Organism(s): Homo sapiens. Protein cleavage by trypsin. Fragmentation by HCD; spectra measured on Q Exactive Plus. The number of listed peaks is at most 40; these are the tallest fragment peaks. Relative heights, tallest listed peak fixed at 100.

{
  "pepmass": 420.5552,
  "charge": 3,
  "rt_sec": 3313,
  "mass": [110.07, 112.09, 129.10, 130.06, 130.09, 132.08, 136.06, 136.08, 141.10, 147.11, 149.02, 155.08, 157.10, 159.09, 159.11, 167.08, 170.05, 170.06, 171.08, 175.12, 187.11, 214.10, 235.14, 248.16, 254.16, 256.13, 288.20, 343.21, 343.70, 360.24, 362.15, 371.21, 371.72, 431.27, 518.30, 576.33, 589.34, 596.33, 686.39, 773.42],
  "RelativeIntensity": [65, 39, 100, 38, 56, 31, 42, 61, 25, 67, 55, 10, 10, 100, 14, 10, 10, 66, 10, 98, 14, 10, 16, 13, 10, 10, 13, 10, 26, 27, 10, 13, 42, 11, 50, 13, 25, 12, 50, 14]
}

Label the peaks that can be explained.
175.12 [y1], 360.24 [y3], 431.27 [y4], 518.30 [y5], 589.34 [y6], 686.39 [y7], 343.70 [y7++], 773.42 [y8], 343.21 [y3-NH3], 256.13 [int. SPA], 112.09 [R-NH3 immonium], 159.09 [W immonium]

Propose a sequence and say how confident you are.
1. WNSVSPASAGKR	confident, 99%